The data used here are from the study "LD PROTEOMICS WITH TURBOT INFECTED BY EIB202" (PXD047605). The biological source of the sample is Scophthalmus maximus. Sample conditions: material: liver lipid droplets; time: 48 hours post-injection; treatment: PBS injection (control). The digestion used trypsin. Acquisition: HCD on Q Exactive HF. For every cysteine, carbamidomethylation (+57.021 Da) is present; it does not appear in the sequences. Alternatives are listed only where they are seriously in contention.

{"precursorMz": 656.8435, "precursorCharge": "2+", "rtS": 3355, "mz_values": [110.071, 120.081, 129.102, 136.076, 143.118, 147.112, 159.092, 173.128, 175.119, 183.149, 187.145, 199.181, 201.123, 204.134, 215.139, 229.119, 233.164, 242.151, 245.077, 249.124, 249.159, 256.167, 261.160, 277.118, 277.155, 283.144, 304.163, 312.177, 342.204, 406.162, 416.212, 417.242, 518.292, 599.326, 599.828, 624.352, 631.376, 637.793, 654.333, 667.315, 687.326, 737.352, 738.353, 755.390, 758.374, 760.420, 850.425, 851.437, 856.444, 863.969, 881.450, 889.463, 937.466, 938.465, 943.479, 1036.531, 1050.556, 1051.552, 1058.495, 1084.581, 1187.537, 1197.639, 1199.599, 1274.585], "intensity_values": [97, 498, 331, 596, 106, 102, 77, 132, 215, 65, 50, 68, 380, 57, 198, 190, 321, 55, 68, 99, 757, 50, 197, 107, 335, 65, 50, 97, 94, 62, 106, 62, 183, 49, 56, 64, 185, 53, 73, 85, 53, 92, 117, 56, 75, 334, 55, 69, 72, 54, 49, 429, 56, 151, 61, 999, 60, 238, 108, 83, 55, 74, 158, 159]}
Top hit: LYFEELTLER
ID confidence: 99%
Modified residues: none
Elemental formula: C61H93N13O19
Error: +1.0 ppm
Share of listed intensity explained: 53%
Backbone bonds with an ion: 9 of 9
Stretches of unproven order: none
Peak labels: 1036.53: y8 | 249.16: a2 | 136.08: imm(Y) | 120.08: imm(F) | 889.46: y7 | 277.16: b2 | 760.42: y6 | 175.12: y1 | 215.14: internal LT | 631.38: y5 | 518.29: y4 | 1199.60: y9 | 277.12: internal FE | 249.12: internal FE-28 | 406.16: internal FEE | 417.24: y3 | 304.16: y2 | 187.15: internal LT-28
Likely co-fragmented peptide: DILLAAVSEDSTMAQIHR/3 at m/z 657.34, with 229.12: b2 | 312.18: y2 | 342.20: b3 | 856.44: y7 | 943.48: y8 | 1274.59: y11